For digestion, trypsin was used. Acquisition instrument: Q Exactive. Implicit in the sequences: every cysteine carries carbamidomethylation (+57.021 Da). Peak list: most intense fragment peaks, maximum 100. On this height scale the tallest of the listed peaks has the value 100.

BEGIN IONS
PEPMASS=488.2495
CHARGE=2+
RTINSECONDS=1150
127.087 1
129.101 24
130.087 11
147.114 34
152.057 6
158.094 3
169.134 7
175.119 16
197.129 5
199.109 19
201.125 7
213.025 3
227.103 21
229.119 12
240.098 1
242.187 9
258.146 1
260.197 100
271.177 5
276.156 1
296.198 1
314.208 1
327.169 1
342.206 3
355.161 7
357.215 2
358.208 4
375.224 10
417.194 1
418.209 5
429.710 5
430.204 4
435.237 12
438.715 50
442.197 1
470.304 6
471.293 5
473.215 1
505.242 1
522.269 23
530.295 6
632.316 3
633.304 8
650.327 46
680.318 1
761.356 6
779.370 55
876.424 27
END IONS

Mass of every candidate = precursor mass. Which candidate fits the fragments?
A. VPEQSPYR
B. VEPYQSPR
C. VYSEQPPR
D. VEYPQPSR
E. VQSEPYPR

A, VPEQSPYR. Tally of matched b and y ions: 8 for A, 5 for B, 3 for C, 4 for D and 4 for E.

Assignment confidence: very high, 99%
Peak identities: 175.119 -> y1 | 435.237 -> y3 | 522.269 -> y4 | 650.327 -> y5 | 779.370 -> y6 | 876.424 -> y7 | 438.715 -> y7++ | 197.129 -> b2 | 158.094 -> y1-NH3 | 418.209 -> y3-NH3 | 505.242 -> y4-NH3 | 632.316 -> y5-H2O | 633.304 -> y5-NH3 | 761.356 -> y6-H2O | 429.710 -> y7-H2O++ | 430.204 -> y7-NH3++ | 169.134 -> a2 | 199.109 -> int. PE-CO | 227.103 -> int. PE | 355.161 -> int. PEQ | 442.197 -> int. PEQS